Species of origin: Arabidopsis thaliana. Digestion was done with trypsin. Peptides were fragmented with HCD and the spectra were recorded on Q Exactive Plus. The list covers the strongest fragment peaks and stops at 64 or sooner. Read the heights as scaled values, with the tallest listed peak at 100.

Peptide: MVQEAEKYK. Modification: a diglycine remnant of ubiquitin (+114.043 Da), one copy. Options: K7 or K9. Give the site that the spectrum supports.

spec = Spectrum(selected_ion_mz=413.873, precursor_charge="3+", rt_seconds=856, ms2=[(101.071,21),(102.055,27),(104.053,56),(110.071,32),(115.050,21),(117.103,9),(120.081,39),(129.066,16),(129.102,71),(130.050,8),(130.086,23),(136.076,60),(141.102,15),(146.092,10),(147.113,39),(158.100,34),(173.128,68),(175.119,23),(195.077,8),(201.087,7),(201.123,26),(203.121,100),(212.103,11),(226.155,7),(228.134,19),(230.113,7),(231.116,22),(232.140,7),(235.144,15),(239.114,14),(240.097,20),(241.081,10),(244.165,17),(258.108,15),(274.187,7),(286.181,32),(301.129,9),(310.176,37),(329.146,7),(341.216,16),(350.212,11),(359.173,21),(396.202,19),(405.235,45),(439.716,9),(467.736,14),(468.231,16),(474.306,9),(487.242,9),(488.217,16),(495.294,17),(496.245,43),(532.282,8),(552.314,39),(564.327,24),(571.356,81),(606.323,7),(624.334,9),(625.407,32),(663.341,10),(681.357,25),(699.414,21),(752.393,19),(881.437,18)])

y1 at 147.113 and y2 at 310.176 will fit K7 but will not fit K9. K7 is the site: MVQEAEK[GG]YK.

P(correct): 99%
Ion assignments: [(101.071, "Imm-Q"), (102.055, "Imm-E"), (104.053, "Imm-M"), (129.102, "y1-18"), (130.086, "y1-17"), (136.076, "Imm-Y"), (147.113, "y1"), (203.121, "a2"), (231.116, "b2"), (310.176, "y2"), (329.146, "QEA internal"), (359.173, "b3"), (488.217, "b4"), (496.245, "y7-18(2+)"), (552.314, "y3"), (663.341, "y4-18"), (681.357, "y4"), (752.393, "y5"), (881.437, "y6")]